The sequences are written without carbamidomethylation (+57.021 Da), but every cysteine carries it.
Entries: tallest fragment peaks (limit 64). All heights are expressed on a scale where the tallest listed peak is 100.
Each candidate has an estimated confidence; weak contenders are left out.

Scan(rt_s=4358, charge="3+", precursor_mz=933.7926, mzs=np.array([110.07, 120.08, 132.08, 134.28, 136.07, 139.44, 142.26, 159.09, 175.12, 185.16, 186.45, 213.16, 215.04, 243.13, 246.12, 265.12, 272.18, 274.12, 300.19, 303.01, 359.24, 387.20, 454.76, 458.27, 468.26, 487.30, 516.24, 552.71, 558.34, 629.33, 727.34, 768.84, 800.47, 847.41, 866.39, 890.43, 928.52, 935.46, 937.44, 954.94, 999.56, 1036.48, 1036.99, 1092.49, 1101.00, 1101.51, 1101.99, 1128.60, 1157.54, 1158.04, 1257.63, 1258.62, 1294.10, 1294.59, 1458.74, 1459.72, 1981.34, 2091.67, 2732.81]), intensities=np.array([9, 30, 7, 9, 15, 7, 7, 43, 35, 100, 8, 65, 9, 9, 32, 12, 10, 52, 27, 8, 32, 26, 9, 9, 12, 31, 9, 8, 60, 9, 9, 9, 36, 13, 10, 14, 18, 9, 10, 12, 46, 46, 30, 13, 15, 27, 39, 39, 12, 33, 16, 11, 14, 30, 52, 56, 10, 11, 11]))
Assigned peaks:
mz,ion
120.08,imm. F
136.07,imm. Y
159.09,imm. W
185.16,a2
213.16,b2
300.19,b3
468.26,b4-H2O
629.33,y11 2+
890.43,y16 2+
954.94,y17 2+
999.56,y9
1036.48,y18 2+
1092.49,y19-NH3 2+
1101.00,y19 2+
1101.51,y19 2+ 13C
1157.54,y20 2+
1294.10,y22 2+
1294.59,y22 2+ 13C
1458.74,y13
Ranking:
- IVSWLEYESSFSNEEAQKAQ(+0.98)ALRL - outside chance
- IVSWLEYESSFSNEEAQ(+0.98)KAQALRL - outside chance
- IVSWLEYESSFSN(+0.98)EEAQKAQALRL - outside chance
These differ only in where the modification sits.

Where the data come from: In terms of species, the sample is from Homo sapiens. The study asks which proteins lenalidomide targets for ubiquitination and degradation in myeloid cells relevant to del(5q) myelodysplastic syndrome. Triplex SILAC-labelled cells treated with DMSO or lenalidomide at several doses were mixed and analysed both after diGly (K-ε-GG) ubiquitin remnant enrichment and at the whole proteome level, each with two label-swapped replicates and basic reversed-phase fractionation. Sample details: extract: diGly (K-epsilon-GG) ubiquitin remnant enrichment; method: triplex SILAC (light/medium/heavy), basic reversed-phase fractionation, Q Exactive; silac mix: light lenalidomide 1 uM, medium lenalidomide 0.1 uM, heavy DMSO; fraction: 6. The data were collected using HCD fragmentation.